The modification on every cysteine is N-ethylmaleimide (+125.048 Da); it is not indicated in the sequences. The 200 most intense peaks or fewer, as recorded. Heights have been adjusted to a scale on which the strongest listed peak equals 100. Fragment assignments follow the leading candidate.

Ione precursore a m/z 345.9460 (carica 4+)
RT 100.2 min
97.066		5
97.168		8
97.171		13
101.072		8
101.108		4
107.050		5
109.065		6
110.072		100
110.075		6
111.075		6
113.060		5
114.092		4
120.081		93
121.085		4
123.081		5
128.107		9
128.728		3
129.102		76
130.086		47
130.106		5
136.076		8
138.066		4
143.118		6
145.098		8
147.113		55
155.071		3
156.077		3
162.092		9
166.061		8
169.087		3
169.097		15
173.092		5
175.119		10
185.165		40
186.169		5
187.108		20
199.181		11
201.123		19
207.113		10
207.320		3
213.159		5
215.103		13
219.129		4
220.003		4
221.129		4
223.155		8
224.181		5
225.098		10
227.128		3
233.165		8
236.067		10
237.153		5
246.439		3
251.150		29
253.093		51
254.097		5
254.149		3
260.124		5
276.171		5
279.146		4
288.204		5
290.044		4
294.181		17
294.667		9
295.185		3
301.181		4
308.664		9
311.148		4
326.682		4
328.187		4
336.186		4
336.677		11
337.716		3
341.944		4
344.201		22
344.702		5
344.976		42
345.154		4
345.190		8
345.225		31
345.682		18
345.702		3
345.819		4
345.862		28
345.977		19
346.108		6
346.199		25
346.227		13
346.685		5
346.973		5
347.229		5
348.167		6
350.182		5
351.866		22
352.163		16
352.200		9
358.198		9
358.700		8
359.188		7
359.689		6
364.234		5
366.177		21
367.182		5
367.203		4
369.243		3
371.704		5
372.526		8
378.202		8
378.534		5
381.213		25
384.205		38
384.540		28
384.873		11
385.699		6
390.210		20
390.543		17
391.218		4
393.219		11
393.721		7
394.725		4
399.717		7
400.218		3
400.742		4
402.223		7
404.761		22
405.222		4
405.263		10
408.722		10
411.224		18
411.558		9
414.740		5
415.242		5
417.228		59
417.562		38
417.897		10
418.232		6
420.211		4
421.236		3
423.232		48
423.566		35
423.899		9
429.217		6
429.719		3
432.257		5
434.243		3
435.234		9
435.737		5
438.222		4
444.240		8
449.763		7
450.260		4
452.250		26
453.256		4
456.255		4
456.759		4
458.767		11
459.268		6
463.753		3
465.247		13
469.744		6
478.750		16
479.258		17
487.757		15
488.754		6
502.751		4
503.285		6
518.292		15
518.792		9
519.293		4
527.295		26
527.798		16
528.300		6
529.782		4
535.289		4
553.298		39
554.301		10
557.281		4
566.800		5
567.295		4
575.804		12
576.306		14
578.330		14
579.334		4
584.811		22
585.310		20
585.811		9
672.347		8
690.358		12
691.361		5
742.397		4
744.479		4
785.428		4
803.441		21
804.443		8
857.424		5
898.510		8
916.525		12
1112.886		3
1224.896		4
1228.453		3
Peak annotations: 147.113 y1 +K, 294.181 y2 +F, 381.213 y3 +S, 452.250 y4 +A, 553.298 y5 +T, 690.358 y6 +H, 803.441 y7 +L, 402.223 y7^2, 916.525 y8 +L, 458.767 y8^2, 527.295 y9^2 +H, 351.866 y9^3, 584.811 y10^2 +D, 390.210 y10^3, 423.232 y11^3 +V, 213.159 b2 +LV, 328.187 b3 +D, 465.247 b4 +H, 578.330 b5 +L, 414.740 b7^2 +LH, 129.102 y1-H2O, 130.086 y1-NH3, 276.171 y2-H2O, 434.243 y4-H2O, 535.289 y5-H2O, 672.347 y6-H2O, 336.677 y6-H2O^2, 785.428 y7-H2O, 393.219 y7-H2O^2, 898.510 y8-H2O, 449.763 y8-H2O^2, 518.292 y9-H2O^2, 575.804 y10-H2O^2, 456.255 b8-H2O^2, 185.165 a2, 145.098 int. TA-CO, 173.092 int. TA, 187.108 int. VD-CO, 215.103 int. VD, 223.155 int. HL-CO, 225.098 int. DH-CO, 251.150 int. HL, 253.093 int. DH, 260.124 int. TAS, 352.163 int. VDH, 352.200 int. LHT, 364.234 int. HLL, 366.177 int. DHL, 479.258 int. DHLL, 101.108 imm(K), 110.072 imm(H), 120.081 imm(F), 111.075 imm(H)+i, 121.085 imm(F)+i, 130.106 y1-H2O+i, 186.169 a2+i, 254.097 int. DH+i, 295.185 y2+i, 367.182 int. DHL+i, 390.543 y10^3+i, 393.721 y7-H2O^2+i, 415.242 b7^2+i, 423.566 y11^3+i, 423.899 y11^3+2i, 450.260 y8-H2O^2+i, 453.256 y4+i, 456.759 b8-H2O^2+i, 459.268 y8^2+i, 518.792 y9-H2O^2+i, 519.293 y9-H2O^2+2i, 527.798 y9^2+i, 528.300 y9^2+2i, 554.301 y5+i, 576.306 y10-H2O^2+i, 579.334 b5+i, 585.310 y10^2+i, 585.811 y10^2+2i, 691.361 y6+i, 804.443 y7+i
Candidate: LVDHLLHTASFK
Match probability: 99%
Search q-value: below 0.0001

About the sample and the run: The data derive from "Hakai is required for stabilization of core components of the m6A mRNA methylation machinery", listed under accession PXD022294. The sample is from Drosophila melanogaster. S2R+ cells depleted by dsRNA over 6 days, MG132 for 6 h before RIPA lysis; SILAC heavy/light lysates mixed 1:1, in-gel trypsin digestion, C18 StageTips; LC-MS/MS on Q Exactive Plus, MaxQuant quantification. The sample: strain: S2R+; material: cells; genotype: control knockdown (lacZ dsRNA). The sample was digested using trypsin. Acquired on Q Exactive Plus with HCD.